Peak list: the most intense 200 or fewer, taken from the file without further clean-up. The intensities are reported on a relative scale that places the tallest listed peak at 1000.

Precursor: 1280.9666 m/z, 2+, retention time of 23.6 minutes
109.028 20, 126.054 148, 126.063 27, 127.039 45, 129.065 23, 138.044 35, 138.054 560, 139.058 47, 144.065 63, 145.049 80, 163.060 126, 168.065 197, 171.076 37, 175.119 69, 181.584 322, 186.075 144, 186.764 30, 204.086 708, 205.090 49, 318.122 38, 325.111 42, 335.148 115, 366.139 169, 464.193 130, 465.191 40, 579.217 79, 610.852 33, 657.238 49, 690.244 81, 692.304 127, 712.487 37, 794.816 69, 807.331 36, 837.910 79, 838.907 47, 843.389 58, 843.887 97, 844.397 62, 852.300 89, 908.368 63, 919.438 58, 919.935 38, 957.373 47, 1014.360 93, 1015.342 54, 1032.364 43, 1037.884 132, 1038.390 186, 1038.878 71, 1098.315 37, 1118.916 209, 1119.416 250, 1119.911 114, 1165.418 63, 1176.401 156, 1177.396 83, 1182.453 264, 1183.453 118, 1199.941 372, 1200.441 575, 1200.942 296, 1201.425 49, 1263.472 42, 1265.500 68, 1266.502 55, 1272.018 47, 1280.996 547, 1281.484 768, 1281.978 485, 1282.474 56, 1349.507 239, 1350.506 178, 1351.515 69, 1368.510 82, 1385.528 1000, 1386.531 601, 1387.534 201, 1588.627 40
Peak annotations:
mz,ion
138.05,ox HexNAc fragment
139.06,ox HexNAc fragment+i
144.07,ox HexNAc fragment
168.07,ox HexNAc-2H2O
175.12,y1
186.08,ox HexNAc-H2O
204.09,ox HexNAc
205.09,ox HexNAc+i
318.12,y2-NH3
335.15,y2
366.14,ox HexHexNAc
464.19,y3
465.19,y3+i
579.22,y4
692.30,y5
794.82,Y2^2
807.33,y6
908.37,y7
1037.88,Y5^2
1038.39,Y5^2+i
1182.45,Y0
1183.45,Y0+i
1385.53,Y1
1386.53,Y1+i
1387.53,Y1+2i
1588.63,Y2
Call: N(HexNAc2Hex6)C(cam)TDIDEC(cam)R - 0.90
Monoisotopic mass: 2559.9198 Da | Share of listed intensity explained: 44% | Bond coverage: 7 of 8 | Precursor neutral mass: 2559.919 Da | Order not fixed by the main ion series: N1-C2

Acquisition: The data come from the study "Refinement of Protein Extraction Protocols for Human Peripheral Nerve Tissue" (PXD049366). Sample source (organism): Homo sapiens. Recorded for this sample: material: sural nerve tissue, fresh frozen; extract: 8 M urea, Bioruptor sonication. Protease used: trypsin. Instrument used: Orbitrap Eclipse. Fragmentation used: HCD.